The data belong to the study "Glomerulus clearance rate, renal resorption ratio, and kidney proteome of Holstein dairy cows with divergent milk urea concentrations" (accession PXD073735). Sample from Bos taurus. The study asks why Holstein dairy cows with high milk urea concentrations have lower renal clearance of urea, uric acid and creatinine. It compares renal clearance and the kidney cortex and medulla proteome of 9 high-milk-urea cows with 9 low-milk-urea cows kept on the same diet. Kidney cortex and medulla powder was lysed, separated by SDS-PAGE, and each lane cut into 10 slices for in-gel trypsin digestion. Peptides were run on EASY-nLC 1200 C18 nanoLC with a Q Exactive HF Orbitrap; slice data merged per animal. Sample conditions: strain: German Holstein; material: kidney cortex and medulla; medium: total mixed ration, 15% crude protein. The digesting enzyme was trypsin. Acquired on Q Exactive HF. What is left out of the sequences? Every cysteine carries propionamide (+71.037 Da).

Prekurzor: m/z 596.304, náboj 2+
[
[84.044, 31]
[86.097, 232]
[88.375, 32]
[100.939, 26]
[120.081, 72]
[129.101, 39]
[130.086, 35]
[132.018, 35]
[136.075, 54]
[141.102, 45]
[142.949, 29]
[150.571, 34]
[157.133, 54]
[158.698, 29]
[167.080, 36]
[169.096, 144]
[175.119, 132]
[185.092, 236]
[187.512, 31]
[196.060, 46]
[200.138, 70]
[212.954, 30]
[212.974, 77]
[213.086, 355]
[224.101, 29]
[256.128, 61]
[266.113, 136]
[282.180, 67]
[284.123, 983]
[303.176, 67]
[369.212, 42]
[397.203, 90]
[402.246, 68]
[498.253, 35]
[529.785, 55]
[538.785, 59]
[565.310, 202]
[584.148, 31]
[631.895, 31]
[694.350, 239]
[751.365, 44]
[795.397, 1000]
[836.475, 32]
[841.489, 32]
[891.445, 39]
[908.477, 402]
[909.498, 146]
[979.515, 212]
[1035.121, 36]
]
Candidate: DPALTEYVQR (very high)
PTMs: none; Theoretical neutral mass: 1190.5932 Da; Matched intensity: 83%; Backbone bonds with an ion: 9 of 9; Specificity: one end was not made by the enzyme
Peak annotations: 84.044 [E-H2O immonium]; 86.097 [L/I immonium]; 136.075 [Y immonium]; 141.102 [internal PA-CO]; 169.096 [internal PA]; 175.119 [y1]; 185.092 [a2]; 213.086 [b2]; 256.128 [a3]; 266.113 [b3-H2O]; 282.180 [internal PAL]; 284.123 [b3]; 303.176 [y2]; 369.212 [a4]; 397.203 [b4]; 402.246 [y3]; 498.253 [b5]; 529.785 [y9-H2O(2+)]; 538.785 [y9(2+)]; 565.310 [y4]; 694.350 [y5]; 795.397 [y6]; 891.445 [y7-NH3]; 908.477 [y7]; 979.515 [y8]